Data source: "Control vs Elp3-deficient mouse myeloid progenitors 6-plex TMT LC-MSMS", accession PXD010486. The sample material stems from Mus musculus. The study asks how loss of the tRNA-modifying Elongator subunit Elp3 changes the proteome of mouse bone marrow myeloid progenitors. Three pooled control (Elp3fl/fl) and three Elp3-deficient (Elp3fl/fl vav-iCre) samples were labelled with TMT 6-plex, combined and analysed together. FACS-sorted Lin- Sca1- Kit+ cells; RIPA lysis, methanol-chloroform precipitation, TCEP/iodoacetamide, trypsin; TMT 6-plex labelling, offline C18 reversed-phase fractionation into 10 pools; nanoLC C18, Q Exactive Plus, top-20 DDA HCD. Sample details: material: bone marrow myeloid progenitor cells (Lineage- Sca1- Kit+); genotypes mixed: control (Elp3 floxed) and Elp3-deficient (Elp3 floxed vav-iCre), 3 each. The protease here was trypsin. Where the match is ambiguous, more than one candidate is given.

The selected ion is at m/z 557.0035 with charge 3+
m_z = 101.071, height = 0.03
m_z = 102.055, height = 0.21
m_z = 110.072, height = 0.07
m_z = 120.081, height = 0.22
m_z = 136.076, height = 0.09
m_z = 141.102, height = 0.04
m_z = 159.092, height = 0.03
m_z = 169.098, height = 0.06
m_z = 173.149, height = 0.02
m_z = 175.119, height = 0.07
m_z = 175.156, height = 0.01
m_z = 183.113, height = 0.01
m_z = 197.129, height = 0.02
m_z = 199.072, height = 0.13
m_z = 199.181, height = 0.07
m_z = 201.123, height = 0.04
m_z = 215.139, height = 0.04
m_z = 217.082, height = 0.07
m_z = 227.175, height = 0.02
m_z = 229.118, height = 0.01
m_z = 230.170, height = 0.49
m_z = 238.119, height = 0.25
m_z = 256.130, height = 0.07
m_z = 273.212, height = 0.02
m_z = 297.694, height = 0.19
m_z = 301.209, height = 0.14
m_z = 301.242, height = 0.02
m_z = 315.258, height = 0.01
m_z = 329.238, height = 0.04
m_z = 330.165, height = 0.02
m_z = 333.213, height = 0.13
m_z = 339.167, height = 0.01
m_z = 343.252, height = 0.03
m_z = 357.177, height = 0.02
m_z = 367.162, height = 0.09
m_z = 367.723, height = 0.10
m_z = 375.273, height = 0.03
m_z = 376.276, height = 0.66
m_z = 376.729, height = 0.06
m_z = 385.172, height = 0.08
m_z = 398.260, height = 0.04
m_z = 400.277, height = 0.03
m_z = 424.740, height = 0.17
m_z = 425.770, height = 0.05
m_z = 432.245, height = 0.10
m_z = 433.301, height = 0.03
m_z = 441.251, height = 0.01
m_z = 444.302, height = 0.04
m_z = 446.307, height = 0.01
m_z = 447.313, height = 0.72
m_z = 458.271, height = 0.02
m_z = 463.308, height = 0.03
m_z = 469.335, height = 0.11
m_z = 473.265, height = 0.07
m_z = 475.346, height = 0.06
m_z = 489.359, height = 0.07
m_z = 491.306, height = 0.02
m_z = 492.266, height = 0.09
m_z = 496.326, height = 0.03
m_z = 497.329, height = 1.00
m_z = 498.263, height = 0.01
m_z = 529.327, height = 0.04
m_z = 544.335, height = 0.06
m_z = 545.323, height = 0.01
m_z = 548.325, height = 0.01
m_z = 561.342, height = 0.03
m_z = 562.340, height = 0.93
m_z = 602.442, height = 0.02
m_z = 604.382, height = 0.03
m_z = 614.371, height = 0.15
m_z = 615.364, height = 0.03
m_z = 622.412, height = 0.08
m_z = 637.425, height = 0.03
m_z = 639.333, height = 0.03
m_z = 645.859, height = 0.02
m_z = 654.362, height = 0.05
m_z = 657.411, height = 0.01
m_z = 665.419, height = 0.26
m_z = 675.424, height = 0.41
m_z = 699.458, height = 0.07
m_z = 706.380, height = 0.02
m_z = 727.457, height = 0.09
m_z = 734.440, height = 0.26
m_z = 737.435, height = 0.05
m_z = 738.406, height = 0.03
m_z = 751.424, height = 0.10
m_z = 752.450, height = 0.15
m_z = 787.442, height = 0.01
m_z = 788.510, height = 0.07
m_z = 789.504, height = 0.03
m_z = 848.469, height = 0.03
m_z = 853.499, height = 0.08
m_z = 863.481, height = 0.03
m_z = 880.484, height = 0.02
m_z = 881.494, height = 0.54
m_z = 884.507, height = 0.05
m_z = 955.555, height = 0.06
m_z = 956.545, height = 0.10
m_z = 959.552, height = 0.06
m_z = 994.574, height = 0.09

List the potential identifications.
[+229.1629]-APVPASELLDAK[+229.1629], very strong, 99%

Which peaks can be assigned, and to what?
102.055: imm E, 141.102: internal PA-28, 169.098: internal PA, 197.129: internal PV, 199.072: internal SE-18, 199.181: internal LL-28, 201.123: internal LD-28, 217.082: internal SE, 227.175: internal LL, 229.118: internal LD, 230.170: intact tag, 238.119: internal PAS-18, 256.130: internal PAS, 273.212: a1, 301.209: b1, 330.165: internal SEL, 376.276: y1, 385.172: internal PASE, 398.260: b2, 447.313: y2, 469.335: a3, 497.329: b3, 544.335: y3-18, 562.340: y3, 637.425: a5, 657.411: y4-18, 665.419: b5, 675.424: y4, 734.440: b6-18, 752.450: b6, 788.510: y5, 853.499: a7, 863.481: b7-18, 881.494: b7, 994.574: b8

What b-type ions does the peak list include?
b1, b2, b3, b5, b6, b7 and b8.

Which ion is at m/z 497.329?
Peak m/z 497.329 -> b3: the first 3 residues (APV), charge 1+.

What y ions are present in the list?
y1, y2, y3, y4 and y5.